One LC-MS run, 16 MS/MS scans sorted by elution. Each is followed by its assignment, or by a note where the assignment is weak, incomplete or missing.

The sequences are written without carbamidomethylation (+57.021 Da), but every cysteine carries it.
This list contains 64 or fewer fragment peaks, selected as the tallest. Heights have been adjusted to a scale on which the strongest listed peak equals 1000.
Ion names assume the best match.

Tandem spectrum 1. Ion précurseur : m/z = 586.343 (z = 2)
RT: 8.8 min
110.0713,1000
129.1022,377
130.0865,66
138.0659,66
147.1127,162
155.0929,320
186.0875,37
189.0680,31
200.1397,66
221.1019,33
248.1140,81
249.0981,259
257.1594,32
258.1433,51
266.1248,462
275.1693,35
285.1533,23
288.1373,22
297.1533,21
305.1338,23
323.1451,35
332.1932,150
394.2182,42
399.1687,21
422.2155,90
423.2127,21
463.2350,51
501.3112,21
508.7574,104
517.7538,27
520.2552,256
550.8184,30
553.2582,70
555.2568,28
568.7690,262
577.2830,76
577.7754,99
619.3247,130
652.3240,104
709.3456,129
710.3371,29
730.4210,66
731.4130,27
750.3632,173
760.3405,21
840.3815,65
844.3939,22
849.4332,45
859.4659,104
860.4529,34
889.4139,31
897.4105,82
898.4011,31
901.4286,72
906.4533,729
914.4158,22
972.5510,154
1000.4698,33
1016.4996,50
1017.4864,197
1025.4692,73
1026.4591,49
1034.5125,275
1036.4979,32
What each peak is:
- y5, 501.3112
- y7, 730.4210
- y8, 859.4659
- y9, 972.5510
- y10²⁺, 550.8184
- b2, 200.1397
Peptide call: AKLETQAALAR
Estimated probability: 85%
Mods: none
Monoisotopic mass: 1170.6721 Da

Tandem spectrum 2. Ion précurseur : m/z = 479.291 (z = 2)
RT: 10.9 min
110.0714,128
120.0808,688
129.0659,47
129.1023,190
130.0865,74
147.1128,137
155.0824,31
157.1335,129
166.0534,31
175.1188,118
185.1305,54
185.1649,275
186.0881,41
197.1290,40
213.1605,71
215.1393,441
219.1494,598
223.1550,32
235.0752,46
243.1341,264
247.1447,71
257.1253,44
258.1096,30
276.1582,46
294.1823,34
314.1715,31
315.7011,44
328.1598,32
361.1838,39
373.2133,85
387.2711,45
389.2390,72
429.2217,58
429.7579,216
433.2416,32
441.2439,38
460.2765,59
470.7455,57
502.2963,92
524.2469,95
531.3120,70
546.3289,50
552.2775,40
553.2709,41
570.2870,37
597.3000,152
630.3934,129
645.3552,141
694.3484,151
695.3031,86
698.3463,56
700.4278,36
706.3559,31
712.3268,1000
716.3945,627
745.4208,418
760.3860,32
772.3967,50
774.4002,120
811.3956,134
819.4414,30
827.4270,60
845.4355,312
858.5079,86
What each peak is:
- y1, 175.1188
- y3, 387.2711
- y4, 502.2963
- y5, 630.3934
- y5²⁺, 315.7011
- y6, 745.4208
- y6²⁺, 373.2133
- y7, 858.5079
- y7²⁺, 429.7579
- b2, 213.1605
- a2, 185.1649
Peptide call: VLDKDVIR
Estimated probability: 99%
Mods: none
Monoisotopic mass: 956.5655 Da
Probable co-eluting peptide: LEANAALEK, charge 2, m/z 479.76; its peaks: y1 147.1128, b2 243.1341, y2 276.1582, b3 314.1715, y3 389.2390, y4 460.2765, y5 531.3120, b6 570.2870, y6 645.3552, y7 716.3945, y8 845.4355

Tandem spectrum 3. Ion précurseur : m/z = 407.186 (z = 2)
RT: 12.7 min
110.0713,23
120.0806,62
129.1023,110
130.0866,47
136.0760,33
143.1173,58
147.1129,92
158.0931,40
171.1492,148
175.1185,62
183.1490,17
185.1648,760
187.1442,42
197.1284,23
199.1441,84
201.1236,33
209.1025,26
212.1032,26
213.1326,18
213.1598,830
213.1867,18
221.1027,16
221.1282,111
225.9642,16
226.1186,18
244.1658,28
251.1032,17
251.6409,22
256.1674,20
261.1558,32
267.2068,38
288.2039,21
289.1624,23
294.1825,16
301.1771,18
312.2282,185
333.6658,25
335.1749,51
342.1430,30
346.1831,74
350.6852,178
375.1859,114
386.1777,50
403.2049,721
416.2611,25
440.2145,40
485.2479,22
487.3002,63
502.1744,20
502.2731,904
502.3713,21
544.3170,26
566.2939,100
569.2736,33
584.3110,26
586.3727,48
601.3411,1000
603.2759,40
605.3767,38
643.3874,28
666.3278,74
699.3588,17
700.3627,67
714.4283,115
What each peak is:
- y1, 147.1129
- y3, 335.1749
- y5, 569.2736
- y6, 666.3278
- y6²⁺, 333.6658
- y1-H2O, 129.1023
- y1-NH3, 130.0866
- parent-CH4SO²⁺, 375.1859
- F immonium, 120.0806
Peptide call: M(+15.99)PSFGMK
Estimated probability: 90%
Mods: oxidation on M1
Monoisotopic mass: 812.3561 Da
Probable co-eluting peptide: VLVVGGGGR, charge 2, m/z 407.25; its peaks: y1 175.1185, b2 213.1598, y3 289.1624, b3 312.2282, y4 346.1831, y5 403.2049, y6 502.2731, y7 601.3411, y8 714.4283

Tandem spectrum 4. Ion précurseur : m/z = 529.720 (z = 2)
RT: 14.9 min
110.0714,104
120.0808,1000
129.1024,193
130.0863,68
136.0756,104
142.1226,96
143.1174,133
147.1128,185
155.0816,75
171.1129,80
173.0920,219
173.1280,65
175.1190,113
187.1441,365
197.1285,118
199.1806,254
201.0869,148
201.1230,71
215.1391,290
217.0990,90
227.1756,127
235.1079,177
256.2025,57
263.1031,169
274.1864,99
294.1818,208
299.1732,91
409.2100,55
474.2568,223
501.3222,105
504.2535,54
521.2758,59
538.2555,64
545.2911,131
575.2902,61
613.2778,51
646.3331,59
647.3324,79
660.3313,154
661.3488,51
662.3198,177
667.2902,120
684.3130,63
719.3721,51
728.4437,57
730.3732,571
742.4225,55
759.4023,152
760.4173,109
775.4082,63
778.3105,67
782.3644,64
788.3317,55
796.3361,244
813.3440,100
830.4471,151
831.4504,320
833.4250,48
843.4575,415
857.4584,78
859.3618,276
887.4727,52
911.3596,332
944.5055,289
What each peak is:
- y1, 147.1128
- y2, 294.1818
- y3, 409.2100
- y4, 538.2555
- y5, 667.2902
- y6, 796.3361
- y7, 911.3596
- b2, 263.1031
- y1-H2O, 129.1024
- y1-NH3, 130.0863
- a2, 235.1079
- F immonium, 120.0808
Peptide call: FDEEEDFK
Estimated probability: 99%
Mods: none
Monoisotopic mass: 1057.4240 Da
Probable co-eluting peptide: ITIGQAPTEK, charge 2, m/z 529.29; its peaks: b2 215.1391, y4 474.2568, y5 545.2911, y7 730.3732, y8 843.4575, y9 944.5055

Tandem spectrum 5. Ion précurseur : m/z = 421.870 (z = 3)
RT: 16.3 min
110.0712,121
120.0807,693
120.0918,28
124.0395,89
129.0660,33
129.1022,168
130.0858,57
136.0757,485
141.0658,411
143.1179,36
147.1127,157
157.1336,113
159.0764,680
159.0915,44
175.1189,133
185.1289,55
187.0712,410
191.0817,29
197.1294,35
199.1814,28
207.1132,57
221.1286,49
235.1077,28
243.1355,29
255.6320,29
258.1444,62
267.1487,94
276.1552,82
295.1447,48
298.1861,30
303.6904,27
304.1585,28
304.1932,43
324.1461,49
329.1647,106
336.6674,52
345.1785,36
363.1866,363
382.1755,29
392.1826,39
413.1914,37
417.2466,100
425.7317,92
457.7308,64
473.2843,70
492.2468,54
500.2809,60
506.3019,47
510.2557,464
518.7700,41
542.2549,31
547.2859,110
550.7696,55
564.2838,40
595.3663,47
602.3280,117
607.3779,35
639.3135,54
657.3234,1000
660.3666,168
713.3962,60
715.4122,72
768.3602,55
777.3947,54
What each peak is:
- y1, 175.1189
- y2, 304.1585
- y3, 417.2466
- y4, 564.2838
- y6, 777.3947
- y7²⁺, 457.7308
- y8²⁺, 550.7696
- y4-CH4SO, 500.2809
- y6-CH4SO, 713.3962
- y7-CH4SO²⁺, 425.7317
- y8-CH4SO²⁺, 518.7700
- y8-NH3²⁺, 542.2549
- H immonium, 110.0712
- Y immonium, 136.0757
- W immonium, 159.0915
Peptide call: YWHNVM(+15.99)IER
Estimated probability: 90%
Mods: oxidation on M6
Monoisotopic mass: 1262.5866 Da
Protein match: Coiled-coil-helix-coiled-coil-helix domain-containing protein 7 (CHCHD7, A0A2U9CZ73)

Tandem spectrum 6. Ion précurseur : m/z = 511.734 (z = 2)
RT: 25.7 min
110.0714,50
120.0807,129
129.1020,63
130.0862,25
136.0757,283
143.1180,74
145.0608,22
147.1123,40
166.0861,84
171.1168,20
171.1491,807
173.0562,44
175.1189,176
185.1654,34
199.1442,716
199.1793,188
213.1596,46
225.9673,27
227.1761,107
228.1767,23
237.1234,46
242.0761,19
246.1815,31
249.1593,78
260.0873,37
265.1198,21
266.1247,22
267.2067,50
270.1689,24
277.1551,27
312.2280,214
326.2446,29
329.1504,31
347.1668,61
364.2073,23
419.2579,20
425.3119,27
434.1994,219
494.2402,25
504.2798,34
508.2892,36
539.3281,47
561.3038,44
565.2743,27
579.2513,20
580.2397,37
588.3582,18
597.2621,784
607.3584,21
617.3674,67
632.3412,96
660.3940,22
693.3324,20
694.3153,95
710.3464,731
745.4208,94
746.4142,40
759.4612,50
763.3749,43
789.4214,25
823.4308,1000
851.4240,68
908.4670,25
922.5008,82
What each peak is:
- y1, 147.1123
- y2, 246.1815
- y4, 561.3038
- y5, 632.3412
- y6, 763.3749
- b2, 173.0562
- b3, 260.0873
- y1-H2O, 129.1020
- y1-NH3, 130.0862
- b3-H2O, 242.0761
- a2, 145.0608
Peptide call: DGSMAWEVK
Estimated probability: 90%
Mods: none
Monoisotopic mass: 1021.4539 Da
Probable co-eluting peptide: VVILYSGDR, charge 2, m/z 511.29; its peaks: y1 175.1189, b2 199.1442, b3 312.2280, y3 347.1668, b4 425.3119, y4 434.1994, y5 597.2621, y6 710.3464, y7 823.4308, y8 922.5008

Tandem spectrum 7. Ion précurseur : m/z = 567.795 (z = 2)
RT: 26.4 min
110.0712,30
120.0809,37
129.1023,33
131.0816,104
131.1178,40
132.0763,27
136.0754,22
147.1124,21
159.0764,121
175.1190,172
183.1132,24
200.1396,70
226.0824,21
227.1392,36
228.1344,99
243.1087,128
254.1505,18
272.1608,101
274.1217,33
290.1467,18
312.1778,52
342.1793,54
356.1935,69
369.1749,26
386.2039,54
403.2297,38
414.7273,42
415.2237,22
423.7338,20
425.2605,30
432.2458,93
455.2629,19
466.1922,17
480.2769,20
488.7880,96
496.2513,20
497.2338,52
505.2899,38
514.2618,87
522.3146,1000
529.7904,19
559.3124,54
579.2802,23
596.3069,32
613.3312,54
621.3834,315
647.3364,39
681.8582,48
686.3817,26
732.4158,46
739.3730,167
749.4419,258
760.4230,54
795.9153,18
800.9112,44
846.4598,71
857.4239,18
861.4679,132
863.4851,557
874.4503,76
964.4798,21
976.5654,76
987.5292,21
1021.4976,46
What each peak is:
- y1, 175.1190
- y5, 647.3364
- y6, 760.4230
- y7, 861.4679
- y8, 1021.4976
- b2, 274.1217
Peptide call: ICTLEETLR
Estimated probability: 90%
Mods: only the fixed ones
Monoisotopic mass: 1133.5751 Da

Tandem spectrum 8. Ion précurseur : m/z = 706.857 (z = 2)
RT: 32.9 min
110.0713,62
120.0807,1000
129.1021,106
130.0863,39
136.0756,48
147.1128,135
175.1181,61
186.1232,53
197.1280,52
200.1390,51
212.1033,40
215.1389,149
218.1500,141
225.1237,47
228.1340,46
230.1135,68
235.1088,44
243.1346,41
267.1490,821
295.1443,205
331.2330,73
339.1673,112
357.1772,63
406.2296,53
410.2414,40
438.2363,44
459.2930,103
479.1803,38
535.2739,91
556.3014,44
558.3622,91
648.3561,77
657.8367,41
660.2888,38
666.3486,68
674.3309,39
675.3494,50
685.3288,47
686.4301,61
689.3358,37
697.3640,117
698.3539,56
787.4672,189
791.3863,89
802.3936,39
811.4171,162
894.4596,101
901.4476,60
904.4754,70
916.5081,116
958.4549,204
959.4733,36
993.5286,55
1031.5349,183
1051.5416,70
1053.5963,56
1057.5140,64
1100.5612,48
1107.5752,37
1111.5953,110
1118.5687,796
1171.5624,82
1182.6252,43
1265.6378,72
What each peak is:
- y1, 147.1128
- y2, 218.1500
- y3, 331.2330
- y4, 459.2930
- y5, 558.3622
- y7, 787.4672
- y8, 916.5081
- y9, 1031.5349
- y10, 1118.5687
- y11, 1265.6378
- b2, 295.1443
- y1-H2O, 129.1021
- y1-NH3, 130.0863
- y2-H2O, 200.1390
- y10-H2O, 1100.5612
- a2, 267.1490
- internal TQ-H2O, 212.1033
- internal QV, 228.1340
- internal TQ, 230.1135
- internal FS, 235.1088
- internal FSDE, 479.1803
- F immonium, 120.0807
Peptide call: FFSDETQVQIAK
Estimated probability: 99%
Mods: none
Monoisotopic mass: 1411.6983 Da
Probable co-eluting peptide: ELNVM(+15.99)YIETSAK, charge 2, m/z 707.35; its peaks: b2 243.1346, b3 357.1772, y4 406.2296, y5 535.2739, y6 648.3561, y7 811.4171, y8 958.4549, y10 1171.5624

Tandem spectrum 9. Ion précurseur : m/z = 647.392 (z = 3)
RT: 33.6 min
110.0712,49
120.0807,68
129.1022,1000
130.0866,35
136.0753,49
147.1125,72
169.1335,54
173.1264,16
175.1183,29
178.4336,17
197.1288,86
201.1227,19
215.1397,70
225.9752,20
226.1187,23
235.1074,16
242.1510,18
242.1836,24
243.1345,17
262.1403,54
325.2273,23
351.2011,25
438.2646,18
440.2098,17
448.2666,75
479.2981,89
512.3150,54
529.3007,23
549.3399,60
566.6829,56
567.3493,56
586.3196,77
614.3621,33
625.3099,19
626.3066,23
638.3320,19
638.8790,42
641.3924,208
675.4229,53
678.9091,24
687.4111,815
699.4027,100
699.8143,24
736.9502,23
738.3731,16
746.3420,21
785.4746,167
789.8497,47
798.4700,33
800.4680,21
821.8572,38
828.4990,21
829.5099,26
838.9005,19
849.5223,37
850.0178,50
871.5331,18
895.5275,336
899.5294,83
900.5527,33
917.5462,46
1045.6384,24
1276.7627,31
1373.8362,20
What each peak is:
- y1, 147.1125
- y2, 262.1403
- y5, 529.3007
- y6, 586.3196
- y7, 699.4027
- y8, 798.4700
- y9, 895.5275
- y9²⁺, 448.2666
- y10²⁺, 512.3150
- y13, 1276.7627
- y13²⁺, 638.8790
- y14, 1373.8362
- y14²⁺, 687.4111
- y15²⁺, 736.9502
- y16²⁺, 785.4746
- y17²⁺, 849.5223
- y17³⁺, 566.6829
- b2, 243.1345
- b5, 567.3493
- b9, 917.5462
- b10, 1045.6384
- y1-H2O, 129.1022
- y1-NH3, 130.0866
- y14-NH3²⁺, 678.9091
- b5-H2O, 549.3399
- b8-H2O, 800.4680
- b9-H2O, 899.5294
- a2, 215.1397
- parent-H2O³⁺, 641.3924
- internal PV-CO, 169.1335
- internal PV, 197.1288
- internal GPA, 226.1187
- internal VPPG, 351.2011
- internal PPGVK, 479.2981
- y17²⁺ M+1, 850.0178
Peptide call: ELKPVPPGVKPVLGPAVDK
Estimated probability: 99%
Mods: none
Monoisotopic mass: 1939.1506 Da

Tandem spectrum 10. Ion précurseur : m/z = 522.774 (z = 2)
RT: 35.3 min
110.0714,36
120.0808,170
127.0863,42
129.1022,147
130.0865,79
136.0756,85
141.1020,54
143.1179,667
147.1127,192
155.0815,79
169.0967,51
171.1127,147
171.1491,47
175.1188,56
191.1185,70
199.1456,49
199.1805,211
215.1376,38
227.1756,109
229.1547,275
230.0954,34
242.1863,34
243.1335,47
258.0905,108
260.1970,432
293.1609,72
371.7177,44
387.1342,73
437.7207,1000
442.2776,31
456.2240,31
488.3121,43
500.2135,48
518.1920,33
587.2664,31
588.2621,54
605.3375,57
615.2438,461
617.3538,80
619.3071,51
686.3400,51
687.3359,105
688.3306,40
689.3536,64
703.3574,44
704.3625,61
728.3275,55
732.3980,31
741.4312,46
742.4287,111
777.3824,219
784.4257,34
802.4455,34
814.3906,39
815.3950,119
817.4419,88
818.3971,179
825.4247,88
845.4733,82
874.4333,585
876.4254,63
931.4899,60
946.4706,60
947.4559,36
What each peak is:
- y1, 147.1127
- y2, 260.1970
- y4, 488.3121
- y5, 617.3538
- y6, 777.3824
- y7, 874.4333
- y7²⁺, 437.7207
- b2, 171.1127
- y1-H2O, 129.1022
- y1-NH3, 130.0865
- y2-H2O, 242.1863
- a2, 143.1179
- internal EL-CO, 215.1376
- internal PC-CO, 230.0954
- internal EL, 243.1335
- internal PC, 258.0905
- internal PCE, 387.1342
- internal CELD, 518.1920
- internal PCELD, 615.2438
- internal PCELDL, 728.3275
Peptide call: GLPCELDLK
Estimated probability: 99%
Mods: only the fixed ones
Monoisotopic mass: 1043.5321 Da

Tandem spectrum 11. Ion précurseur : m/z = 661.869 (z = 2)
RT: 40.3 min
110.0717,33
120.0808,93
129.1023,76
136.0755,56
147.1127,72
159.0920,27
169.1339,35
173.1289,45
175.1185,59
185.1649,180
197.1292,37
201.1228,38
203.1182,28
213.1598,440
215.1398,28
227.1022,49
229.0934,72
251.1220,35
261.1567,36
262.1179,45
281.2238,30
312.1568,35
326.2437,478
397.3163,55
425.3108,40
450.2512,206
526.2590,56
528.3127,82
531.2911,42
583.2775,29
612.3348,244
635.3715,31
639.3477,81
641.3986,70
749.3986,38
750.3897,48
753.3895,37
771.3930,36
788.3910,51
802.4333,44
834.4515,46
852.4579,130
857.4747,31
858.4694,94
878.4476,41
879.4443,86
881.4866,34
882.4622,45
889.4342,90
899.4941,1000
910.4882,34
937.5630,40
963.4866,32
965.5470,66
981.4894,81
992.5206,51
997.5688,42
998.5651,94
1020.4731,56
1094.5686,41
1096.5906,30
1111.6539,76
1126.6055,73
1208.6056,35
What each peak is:
- y1, 147.1127
- y2, 261.1567
- y5, 528.3127
- y6, 641.3986
- y9, 997.5688
- y10, 1126.6055
- y11²⁺, 612.3348
- b2, 197.1292
- b8, 852.4579
- y1-H2O, 129.1023
- b8-H2O, 834.4515
- a2, 169.1339
Peptide call: VPEENILGPLNK
Estimated probability: 99%
Mods: none
Monoisotopic mass: 1321.7242 Da
Protein match: Isovaleryl-CoA dehydrogenase, mitochondrial (ivd, A0A2U9CIP8)
Probable co-eluting peptide: RPNQLVGSIMTQELENR, charge 3, m/z 662.34; its peaks: y1 175.1185, y4 531.2911, y6 788.3910, y7 889.4342, b9 965.5470, y8 1020.4731, b10 1096.5906

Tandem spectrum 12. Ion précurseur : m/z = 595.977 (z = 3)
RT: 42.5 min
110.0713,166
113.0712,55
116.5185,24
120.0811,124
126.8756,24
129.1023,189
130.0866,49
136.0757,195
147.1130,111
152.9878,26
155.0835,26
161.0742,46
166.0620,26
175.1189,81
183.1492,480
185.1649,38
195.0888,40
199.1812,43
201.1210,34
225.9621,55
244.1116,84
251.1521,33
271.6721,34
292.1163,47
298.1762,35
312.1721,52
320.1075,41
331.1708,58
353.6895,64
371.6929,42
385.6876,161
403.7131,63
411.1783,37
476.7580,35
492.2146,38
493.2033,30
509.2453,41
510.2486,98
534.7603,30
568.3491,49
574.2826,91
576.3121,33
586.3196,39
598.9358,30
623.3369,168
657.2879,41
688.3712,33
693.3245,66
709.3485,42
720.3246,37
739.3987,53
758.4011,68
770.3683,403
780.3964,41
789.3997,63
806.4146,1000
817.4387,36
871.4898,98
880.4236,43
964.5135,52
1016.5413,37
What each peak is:
- y1, 175.1189
- y4, 509.2453
- y7, 806.4146
- y7²⁺, 403.7131
- y9, 1016.5413
- y12²⁺, 688.3712
- b2, 251.1521
- b3, 411.1783
- b4, 510.2486
- b5, 623.3369
- b5²⁺, 312.1721
- b6, 770.3683
- b6²⁺, 385.6876
- y4-NH3, 492.2146
- y7-NH3, 789.3997
- internal SL, 201.1210
- internal IPS, 298.1762
- H immonium, 110.0713
- Y immonium, 136.0757
Peptide call: IHCVLM(+15.99)PIPSLGYNR
Estimated probability: 99%
Mods: oxidation on M6
Monoisotopic mass: 1784.9066 Da

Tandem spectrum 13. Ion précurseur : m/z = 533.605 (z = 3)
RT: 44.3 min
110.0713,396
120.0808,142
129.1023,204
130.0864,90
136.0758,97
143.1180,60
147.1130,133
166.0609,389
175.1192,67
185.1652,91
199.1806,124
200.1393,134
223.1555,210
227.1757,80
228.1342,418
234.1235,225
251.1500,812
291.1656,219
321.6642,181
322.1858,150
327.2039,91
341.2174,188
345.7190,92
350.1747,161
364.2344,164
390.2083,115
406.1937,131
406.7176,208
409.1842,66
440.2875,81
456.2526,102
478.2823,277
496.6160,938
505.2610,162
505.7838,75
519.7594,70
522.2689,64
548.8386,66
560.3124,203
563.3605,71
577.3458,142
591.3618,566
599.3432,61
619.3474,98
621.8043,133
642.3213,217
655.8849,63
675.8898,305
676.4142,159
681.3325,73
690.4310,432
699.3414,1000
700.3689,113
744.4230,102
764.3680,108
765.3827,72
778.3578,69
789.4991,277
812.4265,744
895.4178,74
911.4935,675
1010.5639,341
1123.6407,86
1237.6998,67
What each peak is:
- y1, 175.1192
- y3, 390.2083
- y5, 560.3124
- y7, 764.3680
- y8, 895.4178
- b2, 227.1757
- b3, 341.2174
- y7-CH4SO, 700.3689
- a2, 199.1806
- Y immonium, 136.0758
Peptide call: ILNSYLMGM(+15.99)GLSQR
Estimated probability: 85%
Mods: oxidation on M9
Monoisotopic mass: 1597.7956 Da

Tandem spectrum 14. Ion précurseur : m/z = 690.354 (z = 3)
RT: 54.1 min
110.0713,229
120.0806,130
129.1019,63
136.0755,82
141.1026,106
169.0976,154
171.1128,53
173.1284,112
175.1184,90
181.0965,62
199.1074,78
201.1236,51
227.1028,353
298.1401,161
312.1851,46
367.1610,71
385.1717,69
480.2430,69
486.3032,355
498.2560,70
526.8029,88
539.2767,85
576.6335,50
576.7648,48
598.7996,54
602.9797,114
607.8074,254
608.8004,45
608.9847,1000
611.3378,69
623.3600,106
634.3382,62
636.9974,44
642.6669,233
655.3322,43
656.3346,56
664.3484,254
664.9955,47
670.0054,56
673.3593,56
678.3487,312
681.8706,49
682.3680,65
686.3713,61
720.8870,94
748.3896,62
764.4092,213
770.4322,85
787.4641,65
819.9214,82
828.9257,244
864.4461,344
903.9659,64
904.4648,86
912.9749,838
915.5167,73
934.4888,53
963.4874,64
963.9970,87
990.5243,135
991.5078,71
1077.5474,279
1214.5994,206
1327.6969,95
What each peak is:
- y1, 175.1184
- y4, 486.3032
- y5, 623.3600
- y5²⁺, 312.1851
- y6, 770.4322
- y8, 990.5243
- y9, 1077.5474
- y9²⁺, 539.2767
- y10, 1214.5994
- y10²⁺, 607.8074
- y11, 1327.6969
- y11²⁺, 664.3484
- y12²⁺, 720.8870
- y13²⁺, 764.4092
- y14²⁺, 828.9257
- y15²⁺, 864.4461
- y15³⁺, 576.6335
- y16²⁺, 912.9749
- y16³⁺, 608.9847
- y17²⁺, 963.4874
- y17³⁺, 642.6669
- y10-H2O²⁺, 598.7996
- y14-H2O²⁺, 819.9214
- y16-H2O²⁺, 903.9659
- y16-NH3²⁺, 904.4648
- b2-H2O, 227.1028
- internal PA-CO, 141.1026
- internal PA, 169.0976
- internal TP-CO, 171.1128
- internal SI-CO, 173.1284
- internal TP-H2O, 181.0965
- internal TP, 199.1074
- internal SI, 201.1236
- internal PAE, 298.1401
- internal PAES, 385.1717
- internal PAESI, 498.2560
- internal PAESII, 611.3378
- H immonium, 110.0713
- F immonium, 120.0806
- Y immonium, 136.0755
- y17²⁺ M+1, 963.9970
Peptide call: (+42.01)-TTPAESIIHSGYFHPTLR
Estimated probability: 99%
Mods: acetylation on the N-terminus
Monoisotopic mass: 2068.0378 Da

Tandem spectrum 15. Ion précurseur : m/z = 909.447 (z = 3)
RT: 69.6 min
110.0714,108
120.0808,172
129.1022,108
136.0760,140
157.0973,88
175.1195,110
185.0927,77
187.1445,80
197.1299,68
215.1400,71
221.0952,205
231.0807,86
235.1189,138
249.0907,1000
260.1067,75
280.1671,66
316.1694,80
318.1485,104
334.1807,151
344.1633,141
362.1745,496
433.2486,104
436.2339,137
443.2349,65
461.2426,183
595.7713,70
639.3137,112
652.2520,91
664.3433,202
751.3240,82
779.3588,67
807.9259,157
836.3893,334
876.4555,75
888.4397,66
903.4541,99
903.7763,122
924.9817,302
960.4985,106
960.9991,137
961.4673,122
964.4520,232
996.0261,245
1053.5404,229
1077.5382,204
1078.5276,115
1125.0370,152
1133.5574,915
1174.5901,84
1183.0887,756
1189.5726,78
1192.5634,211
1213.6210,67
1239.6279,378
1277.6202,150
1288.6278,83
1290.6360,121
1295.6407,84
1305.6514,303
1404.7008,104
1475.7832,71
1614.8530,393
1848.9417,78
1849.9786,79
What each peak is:
- y1, 175.1195
- y3, 436.2339
- y5, 664.3433
- y6, 779.3588
- y7, 836.3893
- y8, 964.4520
- y9, 1077.5382
- y10, 1192.5634
- y11, 1305.6514
- y12, 1404.7008
- y14, 1614.8530
- y14²⁺, 807.9259
- y15²⁺, 876.4555
- y16, 1848.9417
- y16²⁺, 924.9817
- y17²⁺, 960.4985
- y18²⁺, 996.0261
- y19²⁺, 1053.5404
- y20²⁺, 1133.5574
- y21²⁺, 1183.0887
- y22²⁺, 1239.6279
- b2, 249.0907
- b3, 362.1745
- b4, 461.2426
- y11-NH3, 1288.6278
- y20-NH3²⁺, 1125.0370
- y21-NH3²⁺, 1174.5901
- b2-CH4SO, 185.0927
- b2-H2O, 231.0807
- b3-H2O, 344.1633
- b4-H2O, 443.2349
- a2, 221.0952
- a3, 334.1807
- a4, 433.2486
- parent-H2O³⁺, 903.4541
- parent-NH3³⁺, 903.7763
- internal TL-CO, 187.1445
- internal TL-H2O, 197.1299
- internal TL, 215.1400
- internal PH, 235.1189
- internal VC, 260.1067
- H immonium, 110.0714
- F immonium, 120.0808
- y17²⁺ M+1, 960.9991
Peptide call: M(+15.99)TLVCDAAPHPLVLDLQGDLDNFR
Estimated probability: 99%
Mods: oxidation on M1
Monoisotopic mass: 2725.3204 Da
Protein match: Rho GDP-dissociation inhibitor 1 (ARHGDIA, A0A2U9CRB7)

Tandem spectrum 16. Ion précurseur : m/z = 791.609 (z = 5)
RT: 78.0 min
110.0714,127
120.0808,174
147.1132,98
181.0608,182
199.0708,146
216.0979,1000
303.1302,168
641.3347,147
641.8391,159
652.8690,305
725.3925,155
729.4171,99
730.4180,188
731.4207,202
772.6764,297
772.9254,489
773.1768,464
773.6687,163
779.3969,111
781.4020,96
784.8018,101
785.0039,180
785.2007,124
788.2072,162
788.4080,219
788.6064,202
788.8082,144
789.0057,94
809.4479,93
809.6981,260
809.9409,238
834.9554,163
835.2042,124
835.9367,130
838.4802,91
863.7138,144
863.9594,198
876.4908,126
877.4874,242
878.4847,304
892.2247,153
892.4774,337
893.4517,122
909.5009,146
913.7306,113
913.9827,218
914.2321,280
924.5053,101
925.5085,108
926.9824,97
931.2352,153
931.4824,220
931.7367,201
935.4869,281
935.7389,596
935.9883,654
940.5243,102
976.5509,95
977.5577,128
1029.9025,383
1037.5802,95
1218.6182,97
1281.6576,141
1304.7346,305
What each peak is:
- y1, 147.1132
- y7, 725.3925
- y8, 838.4802
- y10, 1037.5802
- y13, 1304.7346
- y13²⁺, 652.8690
- y30³⁺, 1029.9025
- b2, 216.0979
- b3, 303.1302
- b2-NH3, 199.0708
- parent-NH3⁵⁺, 788.2072
- H immonium, 110.0714
- F immonium, 120.0808
- parent-NH3⁵⁺ M+1, 788.4080
- parent-NH3⁵⁺ M+2, 788.6064
- parent-NH3⁵⁺ M+3, 788.8082
Peptide call: SQSSNDTFPTAMHIAAATEVHQVLIPGLQALHDALAAK
Estimated probability: 60%

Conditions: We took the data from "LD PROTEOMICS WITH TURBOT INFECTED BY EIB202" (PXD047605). The sample material stems from Scophthalmus maximus. Turbot were injected intraperitoneally with PBS, live Edwardsiella piscicida EIB202, or inactivated EIB202 to test how immune stimulation changes the liver lipid droplet proteome. Liver lipid droplets were isolated 48 hours after injection and analysed by label-free quantitative proteomics. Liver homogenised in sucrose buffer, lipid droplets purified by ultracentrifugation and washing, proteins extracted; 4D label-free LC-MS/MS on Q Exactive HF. Conditions of this sample: material: liver lipid droplets; time: 48 hours post-injection; treatment: PBS injection (control). Digested with trypsin. How were the spectra acquired? On Q Exactive HF, using HCD.